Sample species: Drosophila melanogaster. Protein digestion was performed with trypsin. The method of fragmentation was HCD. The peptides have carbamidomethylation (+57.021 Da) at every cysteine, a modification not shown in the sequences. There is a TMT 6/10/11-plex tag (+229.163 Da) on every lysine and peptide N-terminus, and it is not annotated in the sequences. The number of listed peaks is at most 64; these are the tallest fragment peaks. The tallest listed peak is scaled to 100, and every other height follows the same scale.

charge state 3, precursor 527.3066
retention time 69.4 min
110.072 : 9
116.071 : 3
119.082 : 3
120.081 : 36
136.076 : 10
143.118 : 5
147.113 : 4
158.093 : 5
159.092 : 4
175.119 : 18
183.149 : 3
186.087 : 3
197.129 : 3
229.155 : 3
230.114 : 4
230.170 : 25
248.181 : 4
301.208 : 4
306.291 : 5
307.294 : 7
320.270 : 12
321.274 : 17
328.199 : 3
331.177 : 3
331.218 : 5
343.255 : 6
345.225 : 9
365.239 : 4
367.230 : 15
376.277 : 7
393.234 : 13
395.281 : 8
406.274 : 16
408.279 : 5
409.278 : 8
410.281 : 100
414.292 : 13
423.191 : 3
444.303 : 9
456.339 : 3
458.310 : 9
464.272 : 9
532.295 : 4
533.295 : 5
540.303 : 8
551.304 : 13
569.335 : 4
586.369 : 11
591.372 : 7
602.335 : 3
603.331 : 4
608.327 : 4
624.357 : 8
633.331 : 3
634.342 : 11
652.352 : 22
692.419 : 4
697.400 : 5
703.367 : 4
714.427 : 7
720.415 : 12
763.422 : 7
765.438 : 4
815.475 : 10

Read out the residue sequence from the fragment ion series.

The 3+ precursor at m/z 527.3066 corresponds to a neutral mass of 1578.898 Da.

Reading the y ions from the C-terminus, with water plus a proton (19.018) as the start:
y1 175.119: +156.101 = R
y3 345.225: +170.106 = a mass that would fit A + V, or G + L/I
y4 458.310: +113.085 = L/I
y5 586.369: +128.059 = Q
y6 714.427: +128.058 = Q
y7 815.475: +101.048 = T
Subtract the last y ion from the whole peptide (MH+): 764.43 = a stretch that the mass alone does not identify

b ions read from the N-terminal end; the starting point is a proton (1.007):
b1 393.234: +392.227 = Y with the terminal +229.16
b2 464.272: +71.038 = A
b3 551.304: +87.032 = S
b4 652.352: +101.048 = T
b5 765.438: +113.086 = L/I

Putting the steps together: YASTLTQQL[170.106]R. This is not a full sequence. L is written for L/I.

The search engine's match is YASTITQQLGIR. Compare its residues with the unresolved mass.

170.106: GI, 170.106 by calculation
Total: 1578.893 Da calculated, 1578.898 Da from the precursor.

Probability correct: 0.99
Peak identities:
y1: 175.119
y3: 345.225
y4: 458.310
y5: 586.369
y6: 714.427
y7: 815.475
b1: 393.234
b2: 464.272
b3: 551.304
b4: 652.352
b5: 765.438
y1-NH3: 158.093
y3-NH3: 328.199
y6-NH3: 697.400
b3-H2O: 533.295
b4-H2O: 634.342
a1: 365.239
a4: 624.357
Imm-Y: 136.076
tag ion: 230.170